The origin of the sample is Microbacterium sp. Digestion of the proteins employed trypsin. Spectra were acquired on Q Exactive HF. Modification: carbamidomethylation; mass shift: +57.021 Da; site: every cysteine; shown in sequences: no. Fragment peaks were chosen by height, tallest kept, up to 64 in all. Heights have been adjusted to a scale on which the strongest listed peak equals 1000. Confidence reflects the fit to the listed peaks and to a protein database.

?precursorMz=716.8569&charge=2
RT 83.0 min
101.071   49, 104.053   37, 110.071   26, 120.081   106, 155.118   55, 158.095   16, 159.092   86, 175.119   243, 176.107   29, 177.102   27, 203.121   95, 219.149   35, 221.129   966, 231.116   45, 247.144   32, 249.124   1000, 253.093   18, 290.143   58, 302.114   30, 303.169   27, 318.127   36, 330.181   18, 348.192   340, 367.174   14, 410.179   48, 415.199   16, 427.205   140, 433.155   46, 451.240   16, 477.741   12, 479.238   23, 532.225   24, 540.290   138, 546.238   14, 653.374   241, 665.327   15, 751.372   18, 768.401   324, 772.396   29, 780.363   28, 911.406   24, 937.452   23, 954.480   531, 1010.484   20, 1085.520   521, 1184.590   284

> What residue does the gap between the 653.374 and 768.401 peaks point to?
The spacing comes out at 115.027. That corresponds to aspartate (D), residue mass 115.027.

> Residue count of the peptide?
Length: 11 residues.

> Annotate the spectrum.
104.053,imm(M)
110.071,imm(H)
120.081,imm(F)
158.095,y1-NH3
159.092,imm(W)
175.119,y1
219.149,FV-CO internal
221.129,a2
231.116,b2-H2O
247.144,FV internal
249.124,b2
253.093,HD internal
290.143,y2
302.114,WD internal
318.127,MW internal
330.181,b3-H2O
348.192,b3
410.179,y3-NH3
415.199,WDI internal
427.205,y3
433.155,MWD internal
451.240,a4
477.741,y7(2+)
479.238,b4
532.225,VMWD internal
540.290,y4
546.238,MWDI internal
653.374,y5
751.372,y6-NH3
768.401,y6
937.452,y7-NH3
954.480,y7
1085.520,y8
1184.590,y9

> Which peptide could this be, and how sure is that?
TFVMWDIIHDR 0.85; or TFVMWDLIHDR 0.10

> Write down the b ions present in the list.
b2, b3 and b4.

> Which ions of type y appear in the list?
y1, y2, y3, y4, y5, y6, y7, y8 and y9.

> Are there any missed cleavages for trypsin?
None present.

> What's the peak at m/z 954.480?
m/z: 954.480 | Ion: y7 | Description: the last 7 residues (WDIIHDR), charge 1+